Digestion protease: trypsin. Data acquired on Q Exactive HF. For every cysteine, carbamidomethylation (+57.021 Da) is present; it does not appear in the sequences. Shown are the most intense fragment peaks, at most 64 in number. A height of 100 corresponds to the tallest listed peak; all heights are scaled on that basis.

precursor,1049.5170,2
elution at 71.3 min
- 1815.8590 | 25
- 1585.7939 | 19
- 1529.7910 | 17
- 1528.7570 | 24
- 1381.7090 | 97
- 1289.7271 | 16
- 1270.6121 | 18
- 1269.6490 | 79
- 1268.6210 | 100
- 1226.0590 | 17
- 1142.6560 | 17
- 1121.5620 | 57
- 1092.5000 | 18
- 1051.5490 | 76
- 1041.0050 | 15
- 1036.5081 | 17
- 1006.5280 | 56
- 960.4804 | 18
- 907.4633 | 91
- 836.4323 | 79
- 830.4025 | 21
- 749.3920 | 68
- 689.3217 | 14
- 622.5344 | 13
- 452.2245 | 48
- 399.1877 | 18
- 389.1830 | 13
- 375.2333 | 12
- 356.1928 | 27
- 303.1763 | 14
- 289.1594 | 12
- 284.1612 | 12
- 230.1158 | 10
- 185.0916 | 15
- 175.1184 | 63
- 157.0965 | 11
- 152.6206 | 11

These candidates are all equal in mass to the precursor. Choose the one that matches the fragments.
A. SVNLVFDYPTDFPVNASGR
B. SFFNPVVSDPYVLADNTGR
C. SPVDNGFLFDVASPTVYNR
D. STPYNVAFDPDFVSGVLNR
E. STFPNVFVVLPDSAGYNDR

SPVDNGFLFDVASPTVYNR, listed as C. A count of matched b and y ions gives 1 for A, 1 for B, 17 for C, 4 for D and 1 for E.

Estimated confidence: confident, 99%
Ion assignments: 157.10 [a2], 175.12 [y1], 185.09 [b2], 284.16 [b3], 289.16 [y2], 399.19 [b4], 452.22 [y3], 749.39 [y6], 830.40 [b8], 836.43 [y7], 907.46 [y8], 1006.53 [y9], 1041.01 [precursor-NH3^2], 1092.50 [b10], 1121.56 [y10], 1268.62 [y11], 1381.71 [y12], 1528.76 [y13], 1585.79 [y14]